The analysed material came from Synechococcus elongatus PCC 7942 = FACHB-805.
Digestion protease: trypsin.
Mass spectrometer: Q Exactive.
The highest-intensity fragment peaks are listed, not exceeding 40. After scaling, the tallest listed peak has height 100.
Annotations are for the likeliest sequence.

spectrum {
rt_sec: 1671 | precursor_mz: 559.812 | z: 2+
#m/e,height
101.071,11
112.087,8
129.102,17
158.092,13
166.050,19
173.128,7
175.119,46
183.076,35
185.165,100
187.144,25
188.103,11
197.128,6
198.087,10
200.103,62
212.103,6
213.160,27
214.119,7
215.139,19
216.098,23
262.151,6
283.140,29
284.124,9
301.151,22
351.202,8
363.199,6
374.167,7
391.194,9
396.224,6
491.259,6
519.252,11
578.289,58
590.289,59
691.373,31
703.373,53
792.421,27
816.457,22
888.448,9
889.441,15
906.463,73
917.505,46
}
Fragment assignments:
| m/z | ion |
|---|---|
| 185.165 | a2+ |
| 906.463 | y8+ |
| 578.289 | y5+ |
| 175.119 | y1+ |
| 691.373 | y6+ |
| 213.160 | b2+ |
| 792.421 | y7+ |
| 187.144 | internal TL-CO |
| 216.098 | internal NT |
| 215.139 | internal TL |
| 889.441 | y8-NH3+ |
| 158.092 | y1-NH3+ |
| 188.103 | internal NT-CO |
| 101.071 | imm(Q) |
| 198.087 | internal NT-H2O |
| 888.448 | y8-H2O+ |
| 112.087 | imm(R-NH3) |
| 214.119 | internal VN |
| 491.259 | y4+ |
| 262.151 | y2+ |
| 197.128 | internal TL-H2O |
| 363.199 | y3+ |
Ranking: {"LVNTLSQTSR": 0.99}
Modifications: none | Calculated monoisotopic mass: 1117.6091 Da | Explained intensity: 56% | Bonds covered: 8 of 9 | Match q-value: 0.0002 | Organism: Synechococcus elongatus | Order not fixed by the main ion series: L1-V2